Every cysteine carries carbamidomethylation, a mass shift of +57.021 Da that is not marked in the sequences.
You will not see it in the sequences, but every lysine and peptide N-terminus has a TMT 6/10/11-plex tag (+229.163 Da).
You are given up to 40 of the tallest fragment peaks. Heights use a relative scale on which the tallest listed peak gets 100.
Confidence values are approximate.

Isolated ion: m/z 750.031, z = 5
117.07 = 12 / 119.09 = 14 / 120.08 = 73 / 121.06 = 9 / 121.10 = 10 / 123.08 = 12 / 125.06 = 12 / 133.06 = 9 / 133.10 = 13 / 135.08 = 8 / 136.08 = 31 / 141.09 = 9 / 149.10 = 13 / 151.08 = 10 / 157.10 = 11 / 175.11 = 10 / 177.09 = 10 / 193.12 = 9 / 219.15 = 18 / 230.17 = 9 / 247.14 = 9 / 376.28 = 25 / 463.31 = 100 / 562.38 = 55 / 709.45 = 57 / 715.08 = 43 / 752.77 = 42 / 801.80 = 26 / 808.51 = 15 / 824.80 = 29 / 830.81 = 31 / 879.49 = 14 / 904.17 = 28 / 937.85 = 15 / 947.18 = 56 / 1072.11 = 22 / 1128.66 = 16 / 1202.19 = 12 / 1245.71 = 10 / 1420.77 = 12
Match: VSVEIEKPREELFQLFSYGEVVFVSK, probability 0.90
Modifications: only the fixed ones | Calculated mass: 3745.0951 Da | Explained intensity: 74% | Cleavages seen: 11 of 25 | Protein's organism: Mus musculus
Fragment ions: 463.31 (y2) | 120.08 (F immonium) | 709.45 (y4) | 947.18 (b20^3+) | 562.38 (y3) | 715.08 (b14^3+) | 752.77 (b15^3+) | 136.08 (Y immonium) | 830.81 (b17^3+) | 904.17 (b19^3+) | 801.80 (b16^3+) | 376.28 (y1) | 1072.11 (b14^2+) | 219.15 (int VF-CO) | 1128.66 (b15^2+) | 808.51 (y5) | 1202.19 (b16^2+) | 1245.71 (b17^2+) | 230.17 (whole tag) | 247.14 (int VF)

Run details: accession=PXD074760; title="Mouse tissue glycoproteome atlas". The sample analysed here came from Mus musculus. Sample details: strain: C57BL/6N; material: small intestine; extract: glycopeptide enriched (ZIC-HILIC); sex: 5 male and 5 female mice plus pooled reference in one TMT set. The proteins underwent trypsin digestion. Instrument: Orbitrap Exploris 240, HCD.